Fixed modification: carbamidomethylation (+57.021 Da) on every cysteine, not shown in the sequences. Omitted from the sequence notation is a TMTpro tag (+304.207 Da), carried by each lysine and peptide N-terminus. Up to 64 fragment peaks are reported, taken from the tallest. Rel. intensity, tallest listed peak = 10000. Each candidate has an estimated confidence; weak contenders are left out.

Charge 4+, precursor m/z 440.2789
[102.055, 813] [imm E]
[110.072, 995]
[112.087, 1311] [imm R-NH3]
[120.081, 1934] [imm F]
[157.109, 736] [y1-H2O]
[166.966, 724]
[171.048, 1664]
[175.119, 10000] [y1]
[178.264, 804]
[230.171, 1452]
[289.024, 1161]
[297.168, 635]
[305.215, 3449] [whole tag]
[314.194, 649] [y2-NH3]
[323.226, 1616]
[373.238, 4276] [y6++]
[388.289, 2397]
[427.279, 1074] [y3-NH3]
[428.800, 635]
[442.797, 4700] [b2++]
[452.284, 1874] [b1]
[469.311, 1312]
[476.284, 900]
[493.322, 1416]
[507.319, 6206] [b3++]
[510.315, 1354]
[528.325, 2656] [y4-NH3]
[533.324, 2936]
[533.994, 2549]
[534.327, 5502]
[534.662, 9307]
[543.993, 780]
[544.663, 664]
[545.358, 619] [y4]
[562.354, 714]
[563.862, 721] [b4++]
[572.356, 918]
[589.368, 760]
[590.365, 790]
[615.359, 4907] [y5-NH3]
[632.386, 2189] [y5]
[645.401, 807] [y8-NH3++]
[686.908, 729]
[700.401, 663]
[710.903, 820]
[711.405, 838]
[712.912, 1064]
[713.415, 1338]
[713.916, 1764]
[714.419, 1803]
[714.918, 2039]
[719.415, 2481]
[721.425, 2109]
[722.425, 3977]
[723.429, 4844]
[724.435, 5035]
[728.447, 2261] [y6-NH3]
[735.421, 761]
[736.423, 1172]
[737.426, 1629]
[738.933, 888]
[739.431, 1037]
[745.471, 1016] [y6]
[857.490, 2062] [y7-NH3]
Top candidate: FKELSTLRR
Confidence: firm, 99%
Formula: C67[13C]14H138N18[15N]4O20 | Precursor error: +3.2 ppm | From protein: Spectrin alpha chain, non-erythrocytic 1 (Sptan1, P16546) | Observed mass: 1757.086 Da

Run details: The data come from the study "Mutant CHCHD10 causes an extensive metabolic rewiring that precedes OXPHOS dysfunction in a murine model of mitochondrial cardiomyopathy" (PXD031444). Species: Mus musculus. Sample conditions: material: heart. enzyme=trypsin. The spectra come from Orbitrap Fusion Lumos, and fragmentation was by HCD.